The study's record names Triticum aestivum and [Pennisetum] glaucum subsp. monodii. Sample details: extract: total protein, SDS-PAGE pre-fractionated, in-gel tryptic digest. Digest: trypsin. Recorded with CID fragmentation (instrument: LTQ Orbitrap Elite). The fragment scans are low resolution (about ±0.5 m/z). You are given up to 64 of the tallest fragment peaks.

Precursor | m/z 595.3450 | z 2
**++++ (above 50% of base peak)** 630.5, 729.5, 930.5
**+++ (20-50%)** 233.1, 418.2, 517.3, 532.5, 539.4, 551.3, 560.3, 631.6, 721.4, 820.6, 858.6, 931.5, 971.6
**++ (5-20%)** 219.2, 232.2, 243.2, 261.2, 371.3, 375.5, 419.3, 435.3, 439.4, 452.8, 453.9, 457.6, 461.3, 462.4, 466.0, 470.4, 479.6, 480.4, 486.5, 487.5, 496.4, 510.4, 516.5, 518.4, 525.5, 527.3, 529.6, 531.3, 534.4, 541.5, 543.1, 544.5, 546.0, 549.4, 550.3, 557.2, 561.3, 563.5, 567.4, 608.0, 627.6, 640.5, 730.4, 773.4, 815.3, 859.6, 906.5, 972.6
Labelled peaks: y6 (630.5), y7 (729.5), y9 (971.6), y6 iso1 (631.6), y8 (858.6), y5 (531.3), y9 iso1 (972.6), y8 iso1 (859.6), b4 (461.3), y7 iso1 (730.4), y9²⁺ (486.5), b2 (219.2)
Assignment: FALEVVDAVVK, 95%
Mods: none
Calculated mass: 1188.6754 Da
Mass error: +0.0 ppm
Explained intensity: 27%
Bond coverage: 5 of 10
Measured neutral mass: 1188.675 Da